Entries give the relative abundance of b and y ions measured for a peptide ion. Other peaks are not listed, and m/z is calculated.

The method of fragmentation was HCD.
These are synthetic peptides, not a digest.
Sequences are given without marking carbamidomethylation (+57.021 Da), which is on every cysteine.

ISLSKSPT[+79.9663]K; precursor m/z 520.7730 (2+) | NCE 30
147.113 320 y1
201.123 999 b2
401.239 90 b4
420.715 80 y7 2+
464.231 170 y8 2+
512.212 70 y4
616.366 90 b6
640.307 70 y5
713.419 100 b7
727.339 250 y6
840.423 250 y7
927.455 210 y8

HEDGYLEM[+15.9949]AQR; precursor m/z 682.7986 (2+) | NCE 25
175.119 130 y1
267.109 899 b2
303.178 50 y2
382.136 250 b3
521.250 80 y4
602.221 170 b5
650.293 170 y5
715.305 130 b6
763.377 200 y6
844.347 80 b7
983.461 340 y8
1098.488 999 y9
1227.531 480 y10

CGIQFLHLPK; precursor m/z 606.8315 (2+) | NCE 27
147.113 100 y1
218.059 420 b2
244.166 999 y2
331.143 470 b3
357.250 320 y3
428.710 70 b7 2+
441.763 40 y7 2+
459.202 160 b4
485.252 70 b8 2+
494.309 200 y4
498.305 130 y8 2+
526.816 100 y9 2+
719.354 70 b6
754.461 370 y6
856.413 310 b7
882.520 529 y7
969.497 619 b8
995.604 110 y8
1052.625 60 y9

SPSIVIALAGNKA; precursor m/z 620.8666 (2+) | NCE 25
185.092 260 b2
218.150 90 y2
272.124 230 b3
332.193 60 y3
385.208 360 b4
389.214 280 y4
428.766 30 y9 2+
460.251 370 y5
484.277 599 b5
528.824 20 y11 2+
573.336 350 y6
576.343 150 b12 2+
577.351 250 y12 2+
597.361 270 b6
644.373 659 y7
668.398 250 b7
757.457 899 y8
781.482 160 b8
852.519 130 b9
856.525 999 y9
909.540 30 b10
969.609 180 y10
1023.583 50 b11
1056.641 320 y11